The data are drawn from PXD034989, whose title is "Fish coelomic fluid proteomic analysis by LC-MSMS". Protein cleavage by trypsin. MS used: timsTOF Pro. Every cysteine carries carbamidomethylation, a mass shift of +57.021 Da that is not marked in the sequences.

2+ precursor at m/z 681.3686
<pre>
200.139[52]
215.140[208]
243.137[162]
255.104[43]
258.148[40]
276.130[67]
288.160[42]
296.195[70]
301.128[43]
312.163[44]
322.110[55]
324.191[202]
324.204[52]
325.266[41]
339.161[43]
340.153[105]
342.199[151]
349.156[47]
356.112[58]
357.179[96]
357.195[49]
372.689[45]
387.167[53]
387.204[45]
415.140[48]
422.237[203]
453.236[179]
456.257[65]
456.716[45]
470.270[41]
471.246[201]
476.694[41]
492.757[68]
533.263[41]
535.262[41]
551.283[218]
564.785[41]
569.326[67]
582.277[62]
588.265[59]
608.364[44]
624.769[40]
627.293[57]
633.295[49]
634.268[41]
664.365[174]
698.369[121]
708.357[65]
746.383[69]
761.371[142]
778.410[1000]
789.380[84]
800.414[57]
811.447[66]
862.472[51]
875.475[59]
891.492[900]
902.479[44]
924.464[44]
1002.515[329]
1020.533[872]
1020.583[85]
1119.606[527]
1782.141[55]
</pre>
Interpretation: ELVEINLEFQK [high]
Elemental formula: C62H100N14O20 | Theoretical neutral mass: 1360.7238 Da | Intensity explained: 71% | Bond coverage: 7 of 10 | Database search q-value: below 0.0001 | Observed mass: 1360.723 Da
Explained peaks:
215.140 → a2
243.137 → b2
258.148 → y2-NH3
324.191 → b3-H2O
342.199 → b3
357.179 → EIN internal
422.237 → y3
453.236 → b4-H2O
471.246 → b4
533.263 → y4-H2O
551.283 → y4
664.365 → y5
698.369 → b6
761.371 → y6-NH3
778.410 → y6
811.447 → b7
891.492 → y7
1002.515 → y8-H2O
1020.533 → y8
1119.606 → y9